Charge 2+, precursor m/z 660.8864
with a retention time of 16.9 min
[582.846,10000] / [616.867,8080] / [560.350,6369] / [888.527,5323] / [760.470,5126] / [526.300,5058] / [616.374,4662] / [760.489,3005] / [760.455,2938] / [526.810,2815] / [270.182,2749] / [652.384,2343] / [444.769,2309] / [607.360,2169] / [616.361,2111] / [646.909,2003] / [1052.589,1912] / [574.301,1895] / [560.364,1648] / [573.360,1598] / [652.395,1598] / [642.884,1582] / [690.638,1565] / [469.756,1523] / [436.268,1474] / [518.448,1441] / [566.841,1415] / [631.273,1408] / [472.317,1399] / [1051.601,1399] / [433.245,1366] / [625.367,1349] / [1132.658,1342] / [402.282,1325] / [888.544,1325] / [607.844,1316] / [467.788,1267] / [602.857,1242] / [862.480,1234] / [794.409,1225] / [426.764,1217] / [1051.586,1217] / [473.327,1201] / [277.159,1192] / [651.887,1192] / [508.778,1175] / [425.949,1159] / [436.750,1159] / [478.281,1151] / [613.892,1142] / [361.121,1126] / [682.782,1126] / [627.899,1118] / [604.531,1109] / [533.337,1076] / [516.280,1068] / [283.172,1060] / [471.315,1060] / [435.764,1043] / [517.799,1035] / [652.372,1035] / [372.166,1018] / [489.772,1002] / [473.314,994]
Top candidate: GVLYQTVSRKVA, probability 0.99
Monoisotopic mass: 1319.7561 Da
Bond coverage: 8 of 11
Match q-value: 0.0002
Order taken from the database: G1-V2, T6-V7, R9-K10
Peak labels: 270.18 [b3], 433.25 [b4], 435.76 [y8-H2O++], 444.77 [y8++], 473.31 [y4], 526.30 [y9++], 560.35 [y5], 582.85 [y10++], 607.36 [b11-H2O++], 607.84 [b11-NH3++], 616.36 [b11++], 651.89 [precursor-H2O++], 652.37 [precursor-NH3++], 652.40 [precursor-H2O++ iso1], 760.47 [y7], 888.53 [y8], 1051.59 [y9], 1132.66 [b10]

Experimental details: The sample material stems from Mus musculus. Sample details: material: liver; extract: endogenous peptide extract. No protease digestion was performed before the peptides were measured. Instrument of acquisition: timsTOF HT.